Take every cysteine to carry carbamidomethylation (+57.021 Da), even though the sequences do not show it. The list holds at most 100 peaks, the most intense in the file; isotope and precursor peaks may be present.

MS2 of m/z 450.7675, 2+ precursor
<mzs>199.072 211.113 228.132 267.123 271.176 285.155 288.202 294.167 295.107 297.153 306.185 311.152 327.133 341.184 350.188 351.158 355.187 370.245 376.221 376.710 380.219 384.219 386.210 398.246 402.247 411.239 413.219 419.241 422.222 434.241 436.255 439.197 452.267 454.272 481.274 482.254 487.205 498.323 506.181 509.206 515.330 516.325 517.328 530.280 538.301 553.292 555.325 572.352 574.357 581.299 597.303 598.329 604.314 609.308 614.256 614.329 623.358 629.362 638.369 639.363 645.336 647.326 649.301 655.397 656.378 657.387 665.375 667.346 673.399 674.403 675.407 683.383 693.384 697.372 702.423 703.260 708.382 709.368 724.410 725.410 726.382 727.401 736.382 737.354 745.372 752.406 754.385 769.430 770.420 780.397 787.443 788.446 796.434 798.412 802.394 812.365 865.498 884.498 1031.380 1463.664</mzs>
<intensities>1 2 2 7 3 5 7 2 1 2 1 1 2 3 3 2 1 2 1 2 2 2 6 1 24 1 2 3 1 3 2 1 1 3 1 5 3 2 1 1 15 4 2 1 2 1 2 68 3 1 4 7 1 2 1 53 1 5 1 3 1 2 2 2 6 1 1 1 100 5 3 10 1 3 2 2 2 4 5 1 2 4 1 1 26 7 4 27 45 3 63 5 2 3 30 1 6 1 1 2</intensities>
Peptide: LNTGLNLR, firm
PTMs: none
Theoretical neutral mass: 899.5189 Da
Explained intensity: 56%
Backbone bonds with an ion: 6 of 7
Measured neutral mass: 899.520 Da
Order not fixed by the main ion series: L7-R8
What each peak is: 288.202 y2 +LR, 402.247 y3 +N, 515.330 y4 +L, 572.352 y5 +G, 673.399 y6 +T, 787.443 y7 +N, 228.132 b2 +LN, 271.176 y2-NH3, 555.325 y5-NH3, 656.378 y6-NH3, 769.430 y7-H2O, 770.420 y7-NH3, 481.274 b5-H2O, 285.155 internal-GLN, 657.387 y6-NH3 iso1, 674.403 y6 iso1, 675.407 y6 iso2, 788.446 y7 iso1

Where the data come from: The sample was taken from Flavobacterium johnsoniae. Digestion was done with trypsin. Spectrometer: timsTOF Pro.